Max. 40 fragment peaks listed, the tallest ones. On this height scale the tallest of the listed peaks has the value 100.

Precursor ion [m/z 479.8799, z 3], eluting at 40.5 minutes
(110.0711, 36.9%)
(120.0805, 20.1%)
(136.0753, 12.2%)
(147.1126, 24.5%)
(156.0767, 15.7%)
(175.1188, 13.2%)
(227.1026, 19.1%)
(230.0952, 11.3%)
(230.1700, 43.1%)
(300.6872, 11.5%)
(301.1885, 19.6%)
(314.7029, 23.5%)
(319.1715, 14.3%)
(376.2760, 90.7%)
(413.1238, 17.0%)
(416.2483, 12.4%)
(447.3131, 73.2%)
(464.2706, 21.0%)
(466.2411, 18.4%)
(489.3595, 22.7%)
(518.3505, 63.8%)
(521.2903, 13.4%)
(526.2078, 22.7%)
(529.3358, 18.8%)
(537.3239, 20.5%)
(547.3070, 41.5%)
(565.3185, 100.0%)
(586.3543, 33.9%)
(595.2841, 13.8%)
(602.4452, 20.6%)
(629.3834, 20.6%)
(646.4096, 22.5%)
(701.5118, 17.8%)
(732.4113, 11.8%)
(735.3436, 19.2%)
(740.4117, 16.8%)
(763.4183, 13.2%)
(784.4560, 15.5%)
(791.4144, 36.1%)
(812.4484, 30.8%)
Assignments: [(175.1188, "y1 +R"), (319.1715, "y3 +SG"), (466.2411, "y4 +F"), (595.2841, "y5 +E"), (413.1238, "b3 +HDC(cam)"), (526.2078, "b4 +L"), (735.3436, "y7-CH4SO"), (110.0711, "immonium H"), (120.0805, "immonium F")]
Rank 1: HDC(cam)LLGM(ox)EFSGR
Chance of being right: 85%
Competing matches: another sequence or form 15%
Modifications: carbamidomethylation on C3 and oxidation on M7 | Formula: C59H92N18O20S2 | Theoretical neutral mass: 1436.6177 Da | Explained intensity: 16% | Backbone bonds with an ion: 6 of 11 | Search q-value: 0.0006 | Protein match: Fatty acid synthase (FASN, A0ABI7YDG3) | Protein positions: 1750-1761 | Organism: Felis catus | Observed mass: 1436.618 Da | Stretches of unproven order: H1-C3, L5-M7, S10-G11

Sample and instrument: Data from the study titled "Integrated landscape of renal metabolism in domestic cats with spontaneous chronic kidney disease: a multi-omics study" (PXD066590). Species of origin: Felis catus. The digest was prepared with trypsin. Data acquired on Orbitrap Fusion Lumos.